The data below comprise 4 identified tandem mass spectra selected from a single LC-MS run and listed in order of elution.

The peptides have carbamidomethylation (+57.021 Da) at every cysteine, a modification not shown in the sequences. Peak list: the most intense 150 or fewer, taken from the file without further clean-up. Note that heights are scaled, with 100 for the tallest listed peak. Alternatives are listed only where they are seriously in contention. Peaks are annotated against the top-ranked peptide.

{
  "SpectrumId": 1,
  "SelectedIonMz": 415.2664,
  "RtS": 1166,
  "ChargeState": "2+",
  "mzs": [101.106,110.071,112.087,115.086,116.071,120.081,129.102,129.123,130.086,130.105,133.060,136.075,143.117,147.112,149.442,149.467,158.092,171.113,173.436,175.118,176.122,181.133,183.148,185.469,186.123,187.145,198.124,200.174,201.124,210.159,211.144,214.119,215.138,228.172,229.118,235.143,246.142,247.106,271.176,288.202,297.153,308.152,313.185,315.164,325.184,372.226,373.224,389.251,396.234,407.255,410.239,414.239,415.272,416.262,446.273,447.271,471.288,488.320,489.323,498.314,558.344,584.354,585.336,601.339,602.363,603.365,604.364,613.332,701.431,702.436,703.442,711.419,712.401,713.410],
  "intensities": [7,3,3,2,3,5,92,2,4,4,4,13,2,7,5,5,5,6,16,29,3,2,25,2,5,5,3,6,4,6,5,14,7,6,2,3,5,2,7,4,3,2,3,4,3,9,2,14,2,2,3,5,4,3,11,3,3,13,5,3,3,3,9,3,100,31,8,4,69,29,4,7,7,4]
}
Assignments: a1 101.11 | immonium R-NH3 112.09 | y1-NH3 158.09 | y1 175.12 | y1 isotope 176.12 | internal VN-CO 186.12 | internal TL-CO 187.15 | a2 200.17 | internal VT 201.12 | b2-H2O 210.16 | b2-NH3 211.14 | internal VN 214.12 | internal TL 215.14 | b2 228.17 | y2-NH3 271.18 | y2 288.20 | internal VNV 313.19 | internal NVT 315.16 | b3-NH3 325.18 | y3-NH3 372.23 | y3 389.25 | y4-NH3 471.29 | y4 488.32 | y4 isotope 489.32 | y5-H2O 584.35 | y5-NH3 585.34 | y5 602.36 | y5 isotope 603.37 | y5 2nd isotope 604.36 | y6 701.43 | y6 isotope 702.44 | y6 2nd isotope 703.44
Sequence: KVNVTLR (confidence 99%)
Mods: none | Calculated mass: 828.5181 Da | Precursor mass error: +0.1 ppm | Explained intensity: 59% | Bonds covered: 6 of 6 | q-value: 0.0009 | Protein match: Probable dual-specificity RNA methyltransferase RlmN (rlmN, Q8RFZ9) | Organism: Fusobacterium nucleatum | Measured neutral mass: 828.518 Da | Order not fixed by the main ion series: none

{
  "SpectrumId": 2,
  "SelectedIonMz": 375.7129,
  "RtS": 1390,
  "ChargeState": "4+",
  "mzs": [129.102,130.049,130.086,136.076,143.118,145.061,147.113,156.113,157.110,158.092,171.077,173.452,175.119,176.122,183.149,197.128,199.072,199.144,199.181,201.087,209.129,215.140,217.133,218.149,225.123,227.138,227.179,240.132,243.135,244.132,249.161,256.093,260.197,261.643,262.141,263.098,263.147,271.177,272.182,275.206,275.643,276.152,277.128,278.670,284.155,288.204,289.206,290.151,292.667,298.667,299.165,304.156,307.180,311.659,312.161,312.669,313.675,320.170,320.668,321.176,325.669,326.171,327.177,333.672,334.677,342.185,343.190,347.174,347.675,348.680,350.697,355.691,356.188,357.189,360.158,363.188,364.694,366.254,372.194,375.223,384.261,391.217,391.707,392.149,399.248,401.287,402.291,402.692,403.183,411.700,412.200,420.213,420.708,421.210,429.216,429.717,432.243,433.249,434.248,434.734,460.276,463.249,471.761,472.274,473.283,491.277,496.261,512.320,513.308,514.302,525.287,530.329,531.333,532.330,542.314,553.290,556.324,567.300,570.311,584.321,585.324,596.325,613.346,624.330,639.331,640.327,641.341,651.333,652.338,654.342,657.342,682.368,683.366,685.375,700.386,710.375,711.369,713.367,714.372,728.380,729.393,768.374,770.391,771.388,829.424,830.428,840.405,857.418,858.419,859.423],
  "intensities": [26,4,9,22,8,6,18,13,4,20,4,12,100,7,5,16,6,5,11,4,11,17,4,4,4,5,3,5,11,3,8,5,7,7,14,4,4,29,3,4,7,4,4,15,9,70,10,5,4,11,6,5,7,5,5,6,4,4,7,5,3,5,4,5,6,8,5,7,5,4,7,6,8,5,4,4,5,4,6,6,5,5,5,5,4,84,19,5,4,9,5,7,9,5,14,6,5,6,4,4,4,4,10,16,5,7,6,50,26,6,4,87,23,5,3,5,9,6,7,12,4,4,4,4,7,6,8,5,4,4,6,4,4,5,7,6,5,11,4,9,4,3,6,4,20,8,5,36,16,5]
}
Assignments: internal SG 145.06 | y1-H2O 157.11 | y1-NH3 158.09 | y1 175.12 | y1 isotope 176.12 | internal AE 201.09 | internal IE-CO 215.14 | internal IE-H2O 225.12 | internal IE 243.14 | y2-NH3 271.18 | y2-NH3 isotope 272.18 | y10(4+) 276.15 | b5-NH3(2+) 284.16 | y2 288.20 | y2 isotope 289.21 | b5(2+) 292.67 | internal KNN 357.19 | y3-NH3 384.26 | b3 399.25 | y3 401.29 | y3 isotope 402.29 | b8-H2O(2+) 420.21 | b8-NH3(2+) 420.71 | b8-NH3(2+) isotope 421.21 | b8(2+) 429.22 | b8(2+) isotope 429.72 | b4-NH3 496.26 | y4-H2O 512.32 | y4-NH3 513.31 | y4 530.33 | y4 isotope 531.33 | b5-NH3 567.30 | b5 584.32 | b5 isotope 585.32 | a6 685.38 | b6 713.37 | b6 isotope 714.37 | a8 829.42 | a8 isotope 830.43 | b8-NH3 840.41 | b8 857.42 | b8 isotope 858.42 | b8 2nd isotope 859.42
Sequence: RKNNAESGIELLR (confidence 99%)
Mods: none | Calculated mass: 1498.8216 Da | Precursor mass error: +0.6 ppm | Explained intensity: 53% | Bonds covered: 8 of 12 | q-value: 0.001 | Protein match: Cell division protein FtsZ (ftsZ, D5RBA6) | Organism: Fusobacterium nucleatum | Measured neutral mass: 1498.822 Da | Order not fixed by the main ion series: R1-N3, N4-A5, S7-G8

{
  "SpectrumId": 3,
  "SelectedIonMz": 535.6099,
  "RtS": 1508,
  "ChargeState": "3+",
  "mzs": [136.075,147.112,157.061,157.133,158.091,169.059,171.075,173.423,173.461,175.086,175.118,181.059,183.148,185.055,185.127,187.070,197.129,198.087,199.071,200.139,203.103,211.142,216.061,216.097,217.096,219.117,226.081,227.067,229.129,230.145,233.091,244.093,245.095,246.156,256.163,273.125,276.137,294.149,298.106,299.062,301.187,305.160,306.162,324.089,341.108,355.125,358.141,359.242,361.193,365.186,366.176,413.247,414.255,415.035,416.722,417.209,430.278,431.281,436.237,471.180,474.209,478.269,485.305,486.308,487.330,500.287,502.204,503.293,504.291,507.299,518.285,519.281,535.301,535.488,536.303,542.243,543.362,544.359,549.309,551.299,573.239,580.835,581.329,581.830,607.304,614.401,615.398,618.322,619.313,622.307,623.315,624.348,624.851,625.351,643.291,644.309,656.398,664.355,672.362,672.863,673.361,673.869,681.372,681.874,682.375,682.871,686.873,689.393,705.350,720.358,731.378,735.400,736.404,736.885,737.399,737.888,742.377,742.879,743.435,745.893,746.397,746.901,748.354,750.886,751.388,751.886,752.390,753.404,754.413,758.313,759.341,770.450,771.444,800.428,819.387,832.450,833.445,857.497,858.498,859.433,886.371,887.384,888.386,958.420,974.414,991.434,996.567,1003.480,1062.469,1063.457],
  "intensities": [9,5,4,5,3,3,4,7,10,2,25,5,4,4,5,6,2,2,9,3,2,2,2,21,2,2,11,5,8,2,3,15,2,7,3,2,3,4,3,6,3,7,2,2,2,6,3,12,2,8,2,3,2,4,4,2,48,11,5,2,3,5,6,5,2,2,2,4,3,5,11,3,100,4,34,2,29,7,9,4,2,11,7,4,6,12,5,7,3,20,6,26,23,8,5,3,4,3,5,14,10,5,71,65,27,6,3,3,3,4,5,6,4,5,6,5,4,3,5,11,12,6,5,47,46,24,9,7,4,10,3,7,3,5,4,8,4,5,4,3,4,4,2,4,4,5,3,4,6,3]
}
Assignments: y1-NH3 158.09 | y1 175.12 | a2 216.10 | b2-H2O 226.08 | b2-NH3 227.07 | y2-NH3 229.13 | b2 244.09 | b2 isotope 245.10 | y2 246.16 | b3-NH3 341.11 | b3 358.14 | y3 359.24 | y4-NH3 413.25 | y4 430.28 | y4 isotope 431.28 | y9(2+) 507.30 | y5 543.36 | y10(2+) 580.84 | y6 614.40 | y11(2+) 624.35 | y11(2+) isotope 624.85 | y11(2+) 2nd isotope 625.35 | y12-H2O(2+) 672.36 | y12-NH3(2+) 672.86 | y12-NH3(2+) isotope 673.36 | y12-NH3(2+) 2nd isotope 673.87 | y12(2+) 681.37 | y12(2+) isotope 681.87 | y12(2+) 2nd isotope 682.38 | y12(2+) 3rd isotope 682.87 | y13-H2O(2+) 736.89 | y7 743.44 | y13(2+) 745.89 | y13(2+) isotope 746.40 | y13(2+) 2nd isotope 746.90 | b6 748.35 | y8 857.50 | y8 isotope 858.50 | b8-NH3 974.41 | b8 991.43 | y9-NH3 996.57 | b9 1062.47
Sequence: NENSFRNEAIAIAR (confidence 99%)
Mods: none | Calculated mass: 1603.8067 Da | Precursor mass error: +0.7 ppm | Explained intensity: 44% | Bonds covered: 13 of 13 | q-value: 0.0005 | Protein match: ATPase, AAA family (spoVK, D5RFJ7) | Organism: Fusobacterium nucleatum | Measured neutral mass: 1603.808 Da | Order not fixed by the main ion series: none

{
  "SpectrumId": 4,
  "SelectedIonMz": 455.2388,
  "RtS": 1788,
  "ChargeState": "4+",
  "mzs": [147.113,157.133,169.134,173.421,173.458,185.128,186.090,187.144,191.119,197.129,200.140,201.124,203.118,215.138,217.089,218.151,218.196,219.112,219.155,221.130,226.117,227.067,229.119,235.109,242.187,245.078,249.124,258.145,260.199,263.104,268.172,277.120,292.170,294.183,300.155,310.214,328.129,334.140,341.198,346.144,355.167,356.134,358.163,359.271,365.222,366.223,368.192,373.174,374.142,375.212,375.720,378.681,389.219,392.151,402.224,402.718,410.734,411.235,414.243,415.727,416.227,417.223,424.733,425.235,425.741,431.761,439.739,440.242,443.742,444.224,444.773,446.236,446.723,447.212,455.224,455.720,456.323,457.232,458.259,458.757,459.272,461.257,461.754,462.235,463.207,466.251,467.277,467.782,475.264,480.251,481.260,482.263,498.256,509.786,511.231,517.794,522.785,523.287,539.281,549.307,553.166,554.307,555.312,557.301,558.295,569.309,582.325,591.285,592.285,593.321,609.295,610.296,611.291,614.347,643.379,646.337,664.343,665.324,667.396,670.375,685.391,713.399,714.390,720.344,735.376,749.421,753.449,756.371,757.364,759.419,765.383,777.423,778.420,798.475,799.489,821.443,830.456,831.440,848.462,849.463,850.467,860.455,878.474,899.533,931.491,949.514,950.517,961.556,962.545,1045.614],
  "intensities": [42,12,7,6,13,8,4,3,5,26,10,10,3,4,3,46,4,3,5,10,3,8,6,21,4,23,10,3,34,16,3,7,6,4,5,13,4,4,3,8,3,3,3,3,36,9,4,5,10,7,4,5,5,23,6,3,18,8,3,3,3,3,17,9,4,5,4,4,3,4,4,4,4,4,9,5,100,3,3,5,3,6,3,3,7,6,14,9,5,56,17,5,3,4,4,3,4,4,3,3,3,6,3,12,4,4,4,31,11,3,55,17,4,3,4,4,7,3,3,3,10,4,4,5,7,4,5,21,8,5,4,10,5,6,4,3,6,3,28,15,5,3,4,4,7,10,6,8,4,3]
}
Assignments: y1 147.11 | y2-H2O 200.14 | y2-NH3 201.12 | y2 218.15 | y2 isotope 219.16 | b2 292.17 | internal KED-H2O 355.17 | internal EDL 358.16 | y3 365.22 | y3 isotope 366.22 | internal KED 373.17 | internal FED-H2O 374.14 | y6(2+) 378.68 | b6(2+) 389.22 | internal FED 392.15 | b7-H2O(2+) 415.73 | b7-H2O(2+) isotope 416.23 | b7(2+) 424.73 | b7(2+) isotope 425.24 | y4-H2O 462.24 | y4 480.25 | b9-NH3(2+) 523.29 | b4 549.31 | y10-NH3(2+) 569.31 | y5-H2O 591.29 | y5-H2O isotope 592.29 | y5 609.30 | y5 isotope 610.30 | b5 664.34 | y6 756.37 | b6-H2O 759.42 | b6 777.42 | b6 isotope 778.42 | b7-H2O 830.46 | b7-NH3 831.44 | b7 848.46 | b7 isotope 849.46 | b7 2nd isotope 850.47 | b8 961.56
Sequence: YKKEDLALTFEDFAK (confidence 99%)
Mods: none | Calculated mass: 1816.9247 Da | Precursor mass error: +0.8 ppm | Explained intensity: 41% | Bonds covered: 12 of 14 | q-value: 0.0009 | Protein match: ABC transporter, solute-binding protein (HMPREF0397_0121, D5RA86) | Organism: Fusobacterium nucleatum | Measured neutral mass: 1816.926 Da | Order not fixed by the main ion series: Y1-K2, K3-E4

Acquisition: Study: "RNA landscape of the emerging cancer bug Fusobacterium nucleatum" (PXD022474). Species: Fusobacterium nucleatum subsp. nucleatum ATCC 23726. Experimental condition: strain: ATCC 23726. The proteins were cleaved with trypsin. Peptides were fragmented with HCD and the spectra were recorded on Orbitrap Fusion.